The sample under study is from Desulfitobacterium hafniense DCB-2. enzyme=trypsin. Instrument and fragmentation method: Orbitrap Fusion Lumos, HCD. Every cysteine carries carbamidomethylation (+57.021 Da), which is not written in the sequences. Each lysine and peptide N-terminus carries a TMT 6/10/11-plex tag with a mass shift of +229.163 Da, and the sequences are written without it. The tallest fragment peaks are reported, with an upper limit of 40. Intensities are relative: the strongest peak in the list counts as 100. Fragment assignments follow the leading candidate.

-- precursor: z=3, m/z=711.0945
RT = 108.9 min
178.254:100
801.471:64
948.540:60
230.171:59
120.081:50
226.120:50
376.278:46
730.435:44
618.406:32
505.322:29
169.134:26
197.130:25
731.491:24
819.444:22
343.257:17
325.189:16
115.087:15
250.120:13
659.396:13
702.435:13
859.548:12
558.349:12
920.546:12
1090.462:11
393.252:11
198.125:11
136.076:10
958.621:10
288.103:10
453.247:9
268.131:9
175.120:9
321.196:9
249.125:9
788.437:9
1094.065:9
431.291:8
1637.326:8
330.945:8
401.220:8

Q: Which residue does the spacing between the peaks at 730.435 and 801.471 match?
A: Observed 71.036, residue mass 71.037, matched to alanine (A).

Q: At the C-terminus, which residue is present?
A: K (lysine).

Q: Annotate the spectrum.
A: {"801.47": "b6", "948.54": "b7", "230.17": "whole tag", "120.08": "imm. F", "226.12": "internal-PQ", "376.28": "y1", "730.44": "b5", "618.41": "y3", "505.32": "y2", "731.49": "y4", "343.26": "b1", "325.19": "internal-PQV", "659.40": "b4", "702.44": "a5", "859.55": "y5", "558.35": "b3", "920.55": "a7", "198.13": "internal-PQ-CO", "958.62": "y6", "453.25": "internal-PQVQ"}

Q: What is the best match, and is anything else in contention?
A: LSQTAAFPQVQLLEK - 99%

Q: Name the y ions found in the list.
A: y1, y2, y3, y4, y5 and y6.

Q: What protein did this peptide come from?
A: ATP-dependent helicase/deoxyribonuclease subunit B (addB, B8FXD8), residues 735 to 749.

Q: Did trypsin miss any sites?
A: Missed sites: 0.

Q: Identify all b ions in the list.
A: b1, b3, b4, b5, b6 and b7.